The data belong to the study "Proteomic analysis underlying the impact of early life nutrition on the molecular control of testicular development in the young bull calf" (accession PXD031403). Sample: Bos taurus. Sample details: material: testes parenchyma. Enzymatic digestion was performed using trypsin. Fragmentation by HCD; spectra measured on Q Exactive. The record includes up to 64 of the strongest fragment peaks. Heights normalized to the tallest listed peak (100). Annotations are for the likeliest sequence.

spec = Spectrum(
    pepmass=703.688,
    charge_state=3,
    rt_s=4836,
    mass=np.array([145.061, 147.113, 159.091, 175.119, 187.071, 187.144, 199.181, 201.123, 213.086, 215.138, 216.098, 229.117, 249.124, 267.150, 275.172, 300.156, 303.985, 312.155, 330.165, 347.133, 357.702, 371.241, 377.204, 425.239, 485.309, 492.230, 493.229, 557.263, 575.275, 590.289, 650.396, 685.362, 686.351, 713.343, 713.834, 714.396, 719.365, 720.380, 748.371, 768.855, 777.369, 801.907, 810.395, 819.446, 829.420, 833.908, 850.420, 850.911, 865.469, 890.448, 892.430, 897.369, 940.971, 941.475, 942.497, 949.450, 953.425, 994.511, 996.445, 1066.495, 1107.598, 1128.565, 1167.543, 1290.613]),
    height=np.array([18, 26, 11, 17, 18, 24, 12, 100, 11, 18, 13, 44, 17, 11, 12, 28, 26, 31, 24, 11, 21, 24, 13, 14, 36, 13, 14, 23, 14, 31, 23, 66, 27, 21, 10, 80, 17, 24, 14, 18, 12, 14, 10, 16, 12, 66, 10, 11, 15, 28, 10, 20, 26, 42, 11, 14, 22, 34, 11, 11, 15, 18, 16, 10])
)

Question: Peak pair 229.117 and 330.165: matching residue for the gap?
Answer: Measured gap 101.048 versus residue mass 101.048: a match to threonine (T).

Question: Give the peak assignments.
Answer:
y1	175.119
y3	371.241
y6	714.396
y6^2+	357.702
y7	829.420
y8	942.497
y10	1128.565
y12^2+	713.343
y13^2+	777.369
y14^2+	833.908
y15^2+	890.448
y16^2+	940.971
b2	229.117
b3	330.165
b10	1167.543
y6-CH4SO	650.396
y13-NH3^2+	768.855
y14-CH4SO^2+	801.907
b3-H2O	312.155
b4-H2O	425.239
b10-H2O^2+	575.275
a2	201.123
internal-GE	187.071
internal-LT-CO	187.144
internal-DP	213.086
internal-LT	215.138
internal-GEL	300.156
y16^2+ M+1	941.475

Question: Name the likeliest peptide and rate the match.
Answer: DLTILQC(+57.02)HGELDPM(+15.99)VPVR [almost certain]